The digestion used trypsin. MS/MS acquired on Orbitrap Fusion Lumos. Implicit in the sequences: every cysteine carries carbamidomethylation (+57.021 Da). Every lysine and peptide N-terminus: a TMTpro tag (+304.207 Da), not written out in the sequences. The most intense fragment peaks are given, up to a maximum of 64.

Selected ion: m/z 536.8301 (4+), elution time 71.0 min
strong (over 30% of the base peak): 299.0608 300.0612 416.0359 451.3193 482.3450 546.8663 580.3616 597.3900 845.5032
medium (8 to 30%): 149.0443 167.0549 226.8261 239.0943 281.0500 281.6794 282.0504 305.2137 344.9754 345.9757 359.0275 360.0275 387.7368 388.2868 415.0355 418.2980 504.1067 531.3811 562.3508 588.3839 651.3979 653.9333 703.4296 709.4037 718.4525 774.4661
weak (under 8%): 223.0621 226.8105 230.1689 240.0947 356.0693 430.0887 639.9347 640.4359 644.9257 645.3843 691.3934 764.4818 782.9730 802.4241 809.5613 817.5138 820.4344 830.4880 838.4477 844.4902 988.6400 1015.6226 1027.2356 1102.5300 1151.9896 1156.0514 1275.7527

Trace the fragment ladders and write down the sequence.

Precursor neutral mass is 2143.291 Da (m/z 536.8301, charge state 4+).

Series: y; read from: C-terminus; start: water plus a proton (19.018):
y1 451.3193: +432.3015 = K(+304.21)
y2 580.3616: +129.0423 = E
y3 709.4037: +129.0421 = E
y4 838.4477: +129.0440 = E
From the last y ion to the whole peptide (MH+): 1305.85 = a stretch that the mass alone does not identify

Here is the b series, read from the N-terminus and starting from a proton (1.007):
b1 418.2980: +417.2907 = L/I with the terminal +304.21
b2 531.3811: +113.0831 = L/I

Between the cleavages of b 531.3811 and y 838.4477, by the precursor mass: 775.48 = a stretch that the mass alone does not identify

That gives LL(775.48 Da)EEEK; these steps do not settle the rest. L = Leu or Ile.

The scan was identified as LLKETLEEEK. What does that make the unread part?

The gap of 775.48 is K[+304.2071]ETL, calculated 775.476.
The whole peptide comes to 2143.292 Da, against 2143.291 measured.

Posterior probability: 99%
Peaks accounted for: y2-H2O(2+) (281.6794); tag ion (305.2137); b1 (418.2980); y1 (451.3193); b3(2+) (482.3450); b2 (531.3811); b4(2+) (546.8663); y2-H2O (562.3508); y2 (580.3616); b5-H2O(2+) (588.3839); b5(2+) (597.3900); b6-H2O(2+) (644.9257); b6(2+) (653.9333); y3-H2O (691.3934); y3 (709.4037); b7(2+) (718.4525); b8-NH3(2+) (774.4661); b8(2+) (782.9730); y4-H2O (820.4344); y4 (838.4477)
Probable co-eluting peptide: LIGDAALAEK [z=3] - y3 (651.3979); b4 (703.4296); y4 (764.4818); b6 (845.5032)